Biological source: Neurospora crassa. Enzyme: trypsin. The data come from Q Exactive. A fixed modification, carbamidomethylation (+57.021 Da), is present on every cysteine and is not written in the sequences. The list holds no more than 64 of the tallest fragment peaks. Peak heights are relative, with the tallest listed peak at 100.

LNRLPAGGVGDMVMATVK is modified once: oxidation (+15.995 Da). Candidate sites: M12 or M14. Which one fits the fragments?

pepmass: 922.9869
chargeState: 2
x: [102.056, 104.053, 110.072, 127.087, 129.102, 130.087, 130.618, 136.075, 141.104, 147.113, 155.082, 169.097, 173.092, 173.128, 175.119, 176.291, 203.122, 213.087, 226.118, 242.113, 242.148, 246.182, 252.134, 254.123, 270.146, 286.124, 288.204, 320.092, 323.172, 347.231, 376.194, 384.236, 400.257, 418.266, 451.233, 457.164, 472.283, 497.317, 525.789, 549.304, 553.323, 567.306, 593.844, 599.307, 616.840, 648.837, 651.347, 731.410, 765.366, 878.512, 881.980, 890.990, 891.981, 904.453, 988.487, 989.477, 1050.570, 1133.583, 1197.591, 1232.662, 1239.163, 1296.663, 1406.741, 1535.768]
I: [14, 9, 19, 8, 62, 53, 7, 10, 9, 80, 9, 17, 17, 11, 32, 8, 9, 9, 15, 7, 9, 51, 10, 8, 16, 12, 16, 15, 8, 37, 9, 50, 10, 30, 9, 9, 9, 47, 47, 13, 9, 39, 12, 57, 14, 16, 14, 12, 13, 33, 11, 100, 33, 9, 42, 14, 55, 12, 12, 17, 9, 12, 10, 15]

M12 fits y5 at 549.304, b12++ at 599.307 and b13++ at 648.837; the alternative, M14, fails to. The position is M12, as in LNRLPAGGVGDM(ox)VMATVK.

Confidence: 0.99
Fragment ions:
147.113 y1
246.182 y2
347.231 y3
418.266 y4
549.304 y5
384.236 b3
497.317 b4
878.512 b9
1050.570 b11
525.789 b11++
1197.591 b12
599.307 b12++
1296.663 b13
648.837 b13++
129.102 y1-H2O
130.087 y1-NH3
400.257 y4-H2O
731.410 y7-CH4SO
890.990 parent-CH4SO++
141.104 PA-CO internal
155.082 AT-H2O internal
169.097 PA internal
173.092 AT internal
226.118 PAG internal
320.092 GDM(ox) internal
104.053 immonium M